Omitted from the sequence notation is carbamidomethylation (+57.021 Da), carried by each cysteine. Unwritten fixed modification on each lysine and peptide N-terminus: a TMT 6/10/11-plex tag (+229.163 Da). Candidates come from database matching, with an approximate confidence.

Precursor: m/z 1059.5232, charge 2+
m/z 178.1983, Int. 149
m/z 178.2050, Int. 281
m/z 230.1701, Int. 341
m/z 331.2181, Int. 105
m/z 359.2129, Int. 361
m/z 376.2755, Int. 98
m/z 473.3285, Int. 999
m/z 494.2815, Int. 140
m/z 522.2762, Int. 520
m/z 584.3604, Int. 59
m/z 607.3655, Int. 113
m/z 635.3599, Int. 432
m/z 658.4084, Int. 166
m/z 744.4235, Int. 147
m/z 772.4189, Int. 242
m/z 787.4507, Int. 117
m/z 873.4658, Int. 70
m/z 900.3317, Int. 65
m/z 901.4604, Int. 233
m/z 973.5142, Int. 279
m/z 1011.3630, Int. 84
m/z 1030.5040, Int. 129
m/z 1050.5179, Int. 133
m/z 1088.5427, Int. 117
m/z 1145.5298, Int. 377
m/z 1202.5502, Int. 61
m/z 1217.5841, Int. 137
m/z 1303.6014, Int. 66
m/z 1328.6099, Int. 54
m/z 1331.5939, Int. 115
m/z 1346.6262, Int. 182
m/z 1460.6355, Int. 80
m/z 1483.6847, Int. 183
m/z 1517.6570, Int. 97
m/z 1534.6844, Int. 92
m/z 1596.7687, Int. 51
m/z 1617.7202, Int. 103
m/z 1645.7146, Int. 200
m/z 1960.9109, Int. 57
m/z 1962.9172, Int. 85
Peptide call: EYLHEEDGEEGQPK
Confidence in the match: 0.99
Other candidates: none
Elemental formula: C86[13C]8H142N20[15N]2O33; Calculated mass: 2117.0319 Da; Mass error: -0.0 ppm; Share of listed intensity explained: 89%; Bond coverage: 13 of 13; Order not fixed by the main ion series: none
Assignments: 230.17 whole tag, 331.22 a1, 359.21 b1, 376.28 y1, 473.33 y2, 494.28 a2, 522.28 b2, 584.36 y3-NH3, 607.37 a3, 635.36 b3, 658.41 y4, 744.42 a4, 772.42 b4, 787.45 y5, 873.47 a5, 901.46 b5, 973.51 y7, 1030.50 b6, 1050.52 precursor-H2O(2+), 1088.54 y8, 1145.53 b7, 1202.55 b8, 1217.58 y9, 1303.60 a9, 1328.61 y10-H2O, 1331.59 b9, 1346.63 y10, 1460.64 b10, 1483.68 y11, 1517.66 b11, 1596.77 y12, 1617.72 a12, 1645.71 b12

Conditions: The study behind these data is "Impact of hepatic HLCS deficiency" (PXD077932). Sample species: Mus musculus. Proteolysis: trypsin. Peptides were fragmented with HCD and the spectra were recorded on Orbitrap Fusion Lumos.